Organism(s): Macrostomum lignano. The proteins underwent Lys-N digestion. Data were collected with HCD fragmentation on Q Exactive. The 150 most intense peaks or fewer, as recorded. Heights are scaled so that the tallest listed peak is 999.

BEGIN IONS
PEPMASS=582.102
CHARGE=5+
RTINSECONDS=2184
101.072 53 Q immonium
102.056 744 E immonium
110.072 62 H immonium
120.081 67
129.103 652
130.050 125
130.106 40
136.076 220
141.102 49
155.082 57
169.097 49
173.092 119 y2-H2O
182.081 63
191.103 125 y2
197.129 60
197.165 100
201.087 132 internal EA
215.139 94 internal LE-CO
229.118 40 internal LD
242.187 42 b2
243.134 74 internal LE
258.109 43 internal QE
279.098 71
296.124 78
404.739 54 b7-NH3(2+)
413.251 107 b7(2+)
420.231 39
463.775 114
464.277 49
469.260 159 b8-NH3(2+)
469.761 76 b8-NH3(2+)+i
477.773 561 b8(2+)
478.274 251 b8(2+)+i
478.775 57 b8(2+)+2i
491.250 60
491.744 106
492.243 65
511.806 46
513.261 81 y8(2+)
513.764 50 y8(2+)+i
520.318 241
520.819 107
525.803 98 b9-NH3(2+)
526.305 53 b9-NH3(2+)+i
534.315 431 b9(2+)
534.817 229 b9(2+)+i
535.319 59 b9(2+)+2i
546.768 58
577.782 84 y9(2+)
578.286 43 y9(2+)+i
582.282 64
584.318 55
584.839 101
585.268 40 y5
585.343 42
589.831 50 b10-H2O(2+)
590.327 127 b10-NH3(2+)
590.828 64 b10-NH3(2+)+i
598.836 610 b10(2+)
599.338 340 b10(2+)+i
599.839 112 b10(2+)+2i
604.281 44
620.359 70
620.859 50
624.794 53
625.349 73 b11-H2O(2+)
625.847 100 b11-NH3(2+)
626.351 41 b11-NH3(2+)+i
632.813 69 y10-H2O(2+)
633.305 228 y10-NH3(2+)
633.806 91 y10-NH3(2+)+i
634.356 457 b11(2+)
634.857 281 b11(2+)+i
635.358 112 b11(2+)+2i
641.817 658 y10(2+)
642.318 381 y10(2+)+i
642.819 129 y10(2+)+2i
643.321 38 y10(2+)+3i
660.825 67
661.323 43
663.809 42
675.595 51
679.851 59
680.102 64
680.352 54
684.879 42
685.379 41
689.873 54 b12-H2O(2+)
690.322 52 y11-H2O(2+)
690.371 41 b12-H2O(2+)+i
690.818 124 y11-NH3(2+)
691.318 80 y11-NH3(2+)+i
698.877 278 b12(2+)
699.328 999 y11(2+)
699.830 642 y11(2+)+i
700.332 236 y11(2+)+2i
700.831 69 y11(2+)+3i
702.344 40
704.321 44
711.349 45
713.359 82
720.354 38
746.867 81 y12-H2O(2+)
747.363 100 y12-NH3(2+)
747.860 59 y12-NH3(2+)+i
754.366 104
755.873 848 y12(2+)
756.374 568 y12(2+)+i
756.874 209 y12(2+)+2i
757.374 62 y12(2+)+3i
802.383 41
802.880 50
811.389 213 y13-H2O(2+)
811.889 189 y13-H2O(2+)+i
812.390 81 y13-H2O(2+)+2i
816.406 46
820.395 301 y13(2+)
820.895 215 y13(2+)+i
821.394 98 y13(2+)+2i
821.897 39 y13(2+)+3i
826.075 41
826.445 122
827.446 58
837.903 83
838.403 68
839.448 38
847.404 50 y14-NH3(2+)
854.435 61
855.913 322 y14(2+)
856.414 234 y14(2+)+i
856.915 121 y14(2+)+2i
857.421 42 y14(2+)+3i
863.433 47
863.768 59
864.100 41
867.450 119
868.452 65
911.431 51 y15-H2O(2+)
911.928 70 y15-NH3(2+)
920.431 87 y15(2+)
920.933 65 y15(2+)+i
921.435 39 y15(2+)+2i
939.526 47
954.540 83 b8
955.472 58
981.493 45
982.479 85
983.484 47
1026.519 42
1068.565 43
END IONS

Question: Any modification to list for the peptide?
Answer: Negative.

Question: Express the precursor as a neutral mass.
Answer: 2905.474 Da. Working: subtract the proton mass 1.00728 from the m/z, then multiply by 5.

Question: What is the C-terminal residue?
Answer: Alanine (A)

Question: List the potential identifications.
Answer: KLEARVQELEAELDQEQRRHQETA
Posterior probability: 99%

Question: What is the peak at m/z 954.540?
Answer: The ion at m/z 954.540 is b8, corresponding to the first 8 residues (KLEARVQE), charge 1+.